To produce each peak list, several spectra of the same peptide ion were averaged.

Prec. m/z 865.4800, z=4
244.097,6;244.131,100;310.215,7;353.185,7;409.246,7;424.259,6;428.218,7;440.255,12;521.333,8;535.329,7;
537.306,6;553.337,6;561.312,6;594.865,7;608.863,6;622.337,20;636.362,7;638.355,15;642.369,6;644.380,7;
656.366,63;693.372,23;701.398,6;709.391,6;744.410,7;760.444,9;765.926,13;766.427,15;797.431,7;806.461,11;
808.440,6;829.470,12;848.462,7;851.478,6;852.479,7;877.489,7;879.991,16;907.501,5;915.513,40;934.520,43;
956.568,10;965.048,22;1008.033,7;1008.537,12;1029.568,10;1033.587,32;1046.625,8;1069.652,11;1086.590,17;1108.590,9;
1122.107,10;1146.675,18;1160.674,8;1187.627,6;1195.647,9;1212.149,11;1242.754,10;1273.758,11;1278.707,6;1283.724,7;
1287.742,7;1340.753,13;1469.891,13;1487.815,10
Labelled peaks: 622.337: y6 | 693.372: y7 | 806.461: y8 | 877.489: y9 | 934.520: y10 | 1033.587: y11 | 1146.675: y12 | 1283.724: y13 | 642.369: y13^2+ | 1340.753: y14 | 1487.815: y15 | 744.410: y15^2+ | 829.470: y17^2+ | 879.991: y18^2+ | 915.513: y19^2+ | 965.048: y20^2+ | 1029.568: y21^2+ | 1086.590: y22^2+ | 1122.107: y23^2+ | 1195.647: y24^2+ | 797.431: y24^3+ | 561.312: b5 | 760.444: b7 | 956.568: b9 | 1069.652: b10 | 535.329: b10^2+ | 608.863: b11^2+ | 1287.742: b12 | 644.380: b12^2+ | 701.398: b13^2+ | 765.926: b14^2+ | 244.097: internal-NE | 310.215: internal-PVI | 766.427: b14^2+ isotope
Match: KLSTMKAPVIFANEVATGLFGHLVGAIAGGAVYR
Estimated probability: 99%
Not ruled out: none close
PTMs: none; Cleavages seen: 21 of 33; Residues the ladder does not order: K1-M5, K6-A7, P8-V9, G18-L19, G29-R34

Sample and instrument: The sample material stems from Escherichia coli. Fragmented by HCD.